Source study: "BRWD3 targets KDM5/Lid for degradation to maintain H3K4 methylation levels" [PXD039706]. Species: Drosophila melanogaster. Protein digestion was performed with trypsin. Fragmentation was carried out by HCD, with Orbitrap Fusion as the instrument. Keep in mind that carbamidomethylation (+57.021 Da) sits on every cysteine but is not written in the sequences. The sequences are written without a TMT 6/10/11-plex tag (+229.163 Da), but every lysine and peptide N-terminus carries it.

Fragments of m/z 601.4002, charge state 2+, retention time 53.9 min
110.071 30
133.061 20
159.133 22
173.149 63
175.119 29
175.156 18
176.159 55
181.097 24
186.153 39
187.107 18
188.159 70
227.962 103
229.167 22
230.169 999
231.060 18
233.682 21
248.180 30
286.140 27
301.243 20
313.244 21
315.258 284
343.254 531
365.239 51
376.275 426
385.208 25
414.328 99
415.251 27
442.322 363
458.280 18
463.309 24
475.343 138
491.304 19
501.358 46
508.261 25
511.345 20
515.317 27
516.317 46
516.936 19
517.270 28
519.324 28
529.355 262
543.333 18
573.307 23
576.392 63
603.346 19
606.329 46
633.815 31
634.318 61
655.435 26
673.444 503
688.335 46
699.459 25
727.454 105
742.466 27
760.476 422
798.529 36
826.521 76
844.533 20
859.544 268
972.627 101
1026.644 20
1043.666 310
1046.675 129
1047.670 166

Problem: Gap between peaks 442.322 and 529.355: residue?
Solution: gap=87.033; residue=serine (S); residue mass=87.032

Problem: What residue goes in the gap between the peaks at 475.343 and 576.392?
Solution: Measured gap 101.049 versus residue mass 101.048: a match to threonine (T).

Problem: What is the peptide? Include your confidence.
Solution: LVSPTVK 0.99

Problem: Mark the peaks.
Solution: 230.169 whole tag; 343.254 b1; 673.444 y4; 376.275 y1; 760.476 y5; 442.322 b2; 315.258 a1; 859.544 y6; 529.355 b3; 475.343 y2; 727.454 b5; 414.328 a2; 826.521 b6; 576.392 y3; 501.358 a3; 798.529 a6; 286.140 SPT internal; 742.466 y5-18; 655.435 y4-18; 385.208 VSPT internal; 699.459 a5; 511.345 b3-18; 187.107 VS internal